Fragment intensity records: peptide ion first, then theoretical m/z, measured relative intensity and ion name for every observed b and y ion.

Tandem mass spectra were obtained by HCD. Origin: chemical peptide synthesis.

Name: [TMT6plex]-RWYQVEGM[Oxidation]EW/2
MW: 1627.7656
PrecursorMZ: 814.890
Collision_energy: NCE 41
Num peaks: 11
205.097 69 y1
386.271 67 b1
481.774 31 b5++
546.295 84 b6++
572.351 13 b2
574.806 100 b7++
735.414 62 b3
863.473 98 b4
962.541 26 b5
1091.583 57 b6
1148.605 59 b7

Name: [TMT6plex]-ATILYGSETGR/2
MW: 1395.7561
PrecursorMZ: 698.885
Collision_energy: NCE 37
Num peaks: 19
175.119 46 y1
232.140 12 y2
301.207 56 b1
333.188 59 y3
402.255 77 b2
462.231 6 y4
515.339 84 b3
549.263 7 y5
606.284 29 y6
628.423 100 b4
769.348 41 y7
791.486 30 b5
848.508 25 b6
882.432 43 y8
935.540 20 b7
995.516 25 y9
1064.583 17 b8
1096.563 44 y10
1165.630 5 b9

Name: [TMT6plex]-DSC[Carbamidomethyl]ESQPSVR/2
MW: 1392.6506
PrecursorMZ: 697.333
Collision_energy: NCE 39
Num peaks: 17
175.119 100 y1
274.187 12 y2
345.197 81 b1
361.219 4 y3
432.229 17 b2
458.272 46 y4
586.331 8 y5
592.260 26 b3
673.363 53 y6
721.302 62 b4
802.405 12 y7
808.334 41 b5
936.393 80 b6
962.436 11 y8
1049.468 66 y9
1120.478 10 b8
1219.546 13 b9

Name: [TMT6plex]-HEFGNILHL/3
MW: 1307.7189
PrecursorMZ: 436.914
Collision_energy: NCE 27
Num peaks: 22
132.102 11 y1
184.118 16 b1++
248.639 47 b2++
269.161 96 y2
305.190 2 y5++
322.174 25 b3++
350.684 23 b4++
367.229 100 b1
382.245 28 y3
407.706 71 b5++
464.248 42 b6++
495.329 10 y4
496.272 92 b2
520.790 3 b7++
609.372 12 y5
643.340 5 b3
666.393 44 y6
700.362 8 b4
813.462 8 y7
814.405 30 b5
927.489 12 b6
1040.573 3 b7

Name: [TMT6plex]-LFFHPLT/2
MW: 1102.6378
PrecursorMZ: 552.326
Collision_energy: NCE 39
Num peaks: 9
233.150 9 y2
330.202 17 y3
343.254 21 b1
387.729 34 b4++
436.255 6 b5++
490.323 49 b2
492.797 2 b6++
637.391 100 b3
774.450 40 b4

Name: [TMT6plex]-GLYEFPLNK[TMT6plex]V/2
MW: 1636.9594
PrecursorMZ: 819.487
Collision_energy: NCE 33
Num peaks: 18
287.192 23 b1
400.276 47 b2
473.800 1 y6++
475.344 17 y2
563.339 27 b3
589.387 21 y3
692.382 82 b4
702.471 6 y4
760.948 70 b9++
799.524 100 y5
839.450 62 b5
936.503 4 b6
946.592 33 y6
1049.587 6 b7
1075.635 13 y7
1163.630 7 b8
1238.698 15 y8
1351.782 4 y9